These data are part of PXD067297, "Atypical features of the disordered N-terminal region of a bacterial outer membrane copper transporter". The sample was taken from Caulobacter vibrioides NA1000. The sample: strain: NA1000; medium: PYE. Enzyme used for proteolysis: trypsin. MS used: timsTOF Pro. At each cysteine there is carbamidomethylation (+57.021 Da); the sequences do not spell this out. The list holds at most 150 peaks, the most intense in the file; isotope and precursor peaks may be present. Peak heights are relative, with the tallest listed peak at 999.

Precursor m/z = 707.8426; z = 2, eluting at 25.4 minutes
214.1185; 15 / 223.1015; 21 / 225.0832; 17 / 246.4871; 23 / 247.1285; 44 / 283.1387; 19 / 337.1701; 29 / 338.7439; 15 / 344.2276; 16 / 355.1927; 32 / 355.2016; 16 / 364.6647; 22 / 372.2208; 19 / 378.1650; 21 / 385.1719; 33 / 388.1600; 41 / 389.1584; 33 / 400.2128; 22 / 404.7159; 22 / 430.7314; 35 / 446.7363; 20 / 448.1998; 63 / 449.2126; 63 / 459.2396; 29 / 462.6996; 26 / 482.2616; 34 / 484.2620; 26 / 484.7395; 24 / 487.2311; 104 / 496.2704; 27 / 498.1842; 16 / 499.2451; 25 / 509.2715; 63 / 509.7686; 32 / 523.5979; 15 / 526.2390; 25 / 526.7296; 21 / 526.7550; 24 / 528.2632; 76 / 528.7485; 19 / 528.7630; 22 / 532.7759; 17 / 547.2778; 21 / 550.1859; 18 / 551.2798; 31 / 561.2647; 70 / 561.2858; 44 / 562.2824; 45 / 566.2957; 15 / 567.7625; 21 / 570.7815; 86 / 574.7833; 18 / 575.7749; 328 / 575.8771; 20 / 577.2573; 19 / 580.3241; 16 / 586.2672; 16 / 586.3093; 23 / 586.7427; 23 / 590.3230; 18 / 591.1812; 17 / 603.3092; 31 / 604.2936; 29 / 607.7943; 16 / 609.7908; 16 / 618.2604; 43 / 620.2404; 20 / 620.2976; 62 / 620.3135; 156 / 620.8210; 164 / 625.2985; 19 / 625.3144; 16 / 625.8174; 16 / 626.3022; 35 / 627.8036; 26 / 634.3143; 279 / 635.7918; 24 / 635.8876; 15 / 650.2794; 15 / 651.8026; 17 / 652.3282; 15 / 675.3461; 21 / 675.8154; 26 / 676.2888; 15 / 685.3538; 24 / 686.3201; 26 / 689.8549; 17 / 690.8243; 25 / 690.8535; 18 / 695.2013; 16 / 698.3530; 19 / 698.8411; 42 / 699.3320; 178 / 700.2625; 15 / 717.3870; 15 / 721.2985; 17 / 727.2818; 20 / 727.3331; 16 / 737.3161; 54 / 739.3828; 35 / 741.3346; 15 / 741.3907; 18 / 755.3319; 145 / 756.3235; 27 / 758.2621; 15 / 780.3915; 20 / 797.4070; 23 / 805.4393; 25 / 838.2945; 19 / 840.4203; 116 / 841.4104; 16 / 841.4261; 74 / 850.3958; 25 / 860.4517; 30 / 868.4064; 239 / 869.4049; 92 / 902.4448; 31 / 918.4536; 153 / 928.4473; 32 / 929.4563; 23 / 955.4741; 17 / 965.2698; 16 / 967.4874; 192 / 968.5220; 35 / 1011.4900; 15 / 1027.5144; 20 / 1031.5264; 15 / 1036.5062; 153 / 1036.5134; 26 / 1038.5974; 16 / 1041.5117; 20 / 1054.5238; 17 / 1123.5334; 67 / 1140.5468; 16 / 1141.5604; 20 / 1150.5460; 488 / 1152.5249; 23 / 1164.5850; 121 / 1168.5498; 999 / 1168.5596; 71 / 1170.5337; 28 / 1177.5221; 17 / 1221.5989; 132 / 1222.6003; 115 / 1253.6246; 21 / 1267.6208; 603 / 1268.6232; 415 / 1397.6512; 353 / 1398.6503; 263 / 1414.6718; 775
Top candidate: YSHVMHIVSNVE
Probability correct: 99%
Chemical formula: C62H95N17O19S; Calculated monoisotopic mass: 1413.6711 Da; Matched intensity: 50%; Backbone bonds with an ion: 11 of 11; Neutral mass: 1413.671 Da; Specificity: one end was not made by the enzyme; Stretches of unproven order: none
Fragment matches: 214.12 int(NV), 247.13 y2+, 378.17 b6++, 388.16 b3+, 448.20 y4+, 487.23 b4+, 547.28 y5+, 575.77 b10-H2O++, 618.26 b5+, 625.30 b11-H2O++, 626.30 y11++, 634.31 b11++, 698.84 prec-H2O++, 699.33 prec-NH3++, 727.33 a6+, 737.32 b6-H2O+, 755.33 b6+, 780.39 y7-NH3+, 797.41 y7+, 840.42 a7+, 841.43 a7+ 13C, 850.40 b7-H2O+, 868.41 b7+, 869.40 b7+ 13C, 928.45 y8+, 929.46 y8+ 13C, 967.49 b8+, 1027.51 y9+, 1036.51 b9-H2O+, 1054.52 b9+, 1150.55 b10-H2O+, 1164.59 y10+, 1168.56 b10+, 1267.62 b11+, 1268.62 b11+ 13C, 1414.67 prec+